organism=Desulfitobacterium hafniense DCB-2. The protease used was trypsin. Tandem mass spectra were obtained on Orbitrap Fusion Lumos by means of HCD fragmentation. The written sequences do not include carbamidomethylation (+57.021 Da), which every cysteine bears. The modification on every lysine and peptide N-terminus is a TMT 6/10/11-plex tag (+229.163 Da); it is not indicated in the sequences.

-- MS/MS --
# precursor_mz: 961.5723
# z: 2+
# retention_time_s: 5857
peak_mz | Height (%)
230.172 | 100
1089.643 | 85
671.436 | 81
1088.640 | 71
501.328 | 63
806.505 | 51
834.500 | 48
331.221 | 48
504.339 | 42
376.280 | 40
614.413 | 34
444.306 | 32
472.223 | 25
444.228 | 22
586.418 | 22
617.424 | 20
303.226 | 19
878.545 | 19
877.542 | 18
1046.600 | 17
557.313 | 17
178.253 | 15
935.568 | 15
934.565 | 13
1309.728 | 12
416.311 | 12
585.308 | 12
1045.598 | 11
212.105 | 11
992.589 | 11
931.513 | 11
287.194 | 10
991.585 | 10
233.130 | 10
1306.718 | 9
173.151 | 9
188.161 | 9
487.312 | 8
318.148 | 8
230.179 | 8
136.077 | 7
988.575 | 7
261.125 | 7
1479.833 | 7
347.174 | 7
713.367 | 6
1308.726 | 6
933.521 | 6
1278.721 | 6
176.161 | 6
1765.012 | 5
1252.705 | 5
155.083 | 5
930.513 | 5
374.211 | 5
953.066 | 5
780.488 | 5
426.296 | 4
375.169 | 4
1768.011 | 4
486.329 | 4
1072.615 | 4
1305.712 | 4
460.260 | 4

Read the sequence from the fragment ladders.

Charge 2+ and m/z 961.5723 put the neutral mass of the precursor at 1921.130 Da.

Series: y; read from: C-terminus; start: water plus a proton (19.018):
y1 376.280: +357.262 = K(+229.16)
y2 504.339: +128.059 = Q
y3 617.424: +113.085 = L/I
y4 780.488: +163.064 = Y
y5 877.542: +97.054 = P
y6 934.565: +57.023 = G
y7 991.585: +57.020 = G
y8 1088.640: +97.055 = P
y10 1308.726: +220.086 = possibly G + Y
Final y -> MH+: 613.41 = an open gap

b ions: N-terminus first, starting mass one proton (1.007):
b1 331.221: +330.214 = T with the terminal +229.16
b2 444.306: +113.085 = L/I
b3 501.328: +57.022 = G
b4 614.413: +113.085 = L/I
b5 671.436: +57.023 = G
b6 834.500: +163.064 = Y
b8 988.575: +154.075 = possibly G + P
b9 1045.598: +57.023 = G
b11 1305.712: +260.114 = possibly L/I + M(+15.99), or P + Y
The last b ion falls 598.41 short of MH+ minus water, which corresponds to an open gap

The matched peptide is TLGLGYPGGPYIQK, calculated mass 1921.108 Da. The masses do not tell L from I, so that choice is not read from the ladders.

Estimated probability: 99%
Explained peaks: imm Y (136.077), int(PG) (155.083), int(PGG) (212.105), whole tag (230.172), int(YP-CO) (233.130), int(YP) (261.125), a1 (303.226), int(GYP) (318.148), b1 (331.221), int(PYI) (374.211), int(GYPG) (375.169), y1 (376.280), a2 (416.311), b2-H2O (426.296), b2 (444.306), int(PGGPY) (472.223), y2-H2O (486.329), y2-NH3 (487.312), b3 (501.328), y2 (504.339), int(PGGPYI) (585.308), a4 (586.418), b4 (614.413), y3 (617.424), b5 (671.436), y4 (780.488), a6 (806.505), b6 (834.500), y5 (877.542), y5 M+1 (878.545), y6 (934.565), y6 M+1 (935.568), precursor-NH3(2+) (953.066), b8 (988.575), y7 (991.585), y7 M+1 (992.589), b9 (1045.598), y8 (1088.640), y8 M+1 (1089.643), b11 (1305.712), y10 (1308.726)